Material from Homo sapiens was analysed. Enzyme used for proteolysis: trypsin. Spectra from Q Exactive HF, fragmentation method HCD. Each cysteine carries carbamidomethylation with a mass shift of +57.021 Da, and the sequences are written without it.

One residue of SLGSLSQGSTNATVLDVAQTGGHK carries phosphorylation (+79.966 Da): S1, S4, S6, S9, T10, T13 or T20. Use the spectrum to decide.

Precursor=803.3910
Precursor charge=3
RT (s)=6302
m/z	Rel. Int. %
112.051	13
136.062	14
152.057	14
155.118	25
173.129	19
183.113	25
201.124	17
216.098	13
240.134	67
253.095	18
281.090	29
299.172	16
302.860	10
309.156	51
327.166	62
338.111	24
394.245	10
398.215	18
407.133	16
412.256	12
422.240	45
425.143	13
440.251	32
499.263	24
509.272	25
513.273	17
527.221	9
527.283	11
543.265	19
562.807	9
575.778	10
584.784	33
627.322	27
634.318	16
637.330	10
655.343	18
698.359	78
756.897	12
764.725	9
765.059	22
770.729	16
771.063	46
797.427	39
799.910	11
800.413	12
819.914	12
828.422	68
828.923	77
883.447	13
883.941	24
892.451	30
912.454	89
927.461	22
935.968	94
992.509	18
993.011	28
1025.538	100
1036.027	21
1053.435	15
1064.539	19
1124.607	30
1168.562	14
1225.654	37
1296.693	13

Placement on S1 fits b2 at 281.090, b3 at 338.111 and y21 2+ at 1036.027; placement on S4 does not. Fits S1, not S6: b2 at 281.090, b3 at 338.111 and y19 2+ at 935.968. The signal assigned to y17 2+ at 828.422, y18 2+ at 892.451 and y19 2+ at 935.968 is compatible with S1 and not with S9. S[Phospho]LGSLSQGSTNATVLDVAQTGGHK, with S1 as the site.

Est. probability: 99%
Labelled peaks:
398.215,y4
499.263,y5
627.322,y6
698.359,y7
797.427,y8
912.454,y9
1025.538,y10
513.273,y10 2+
1124.607,y11
562.807,y11 2+
1225.654,y12
1296.693,y13
799.910,y16 2+
828.422,y17 2+
892.451,y18 2+
935.968,y19 2+
992.509,y20 2+
1036.027,y21 2+
1064.539,y22 2+
281.090,b2
338.111,b3
425.143,b4
819.914,y17-NH3 2+
883.447,y18-H2O 2+
883.941,y18-NH3 2+
927.461,y19-NH3 2+
183.113,b2-H3PO4
240.134,b3-H3PO4
327.166,b4-H3PO4
407.133,b4-H2O
440.251,b5-H3PO4
527.283,b6-H3PO4
655.343,b7-H3PO4
253.095,a2
770.729,prec-H3PO4 3+
173.129,SL-CO internal
201.124,SL internal
216.098,SQ internal
299.172,VAQ internal
800.413,y16 2+ iso1
828.923,y17 2+ iso1
993.011,y20 2+ iso1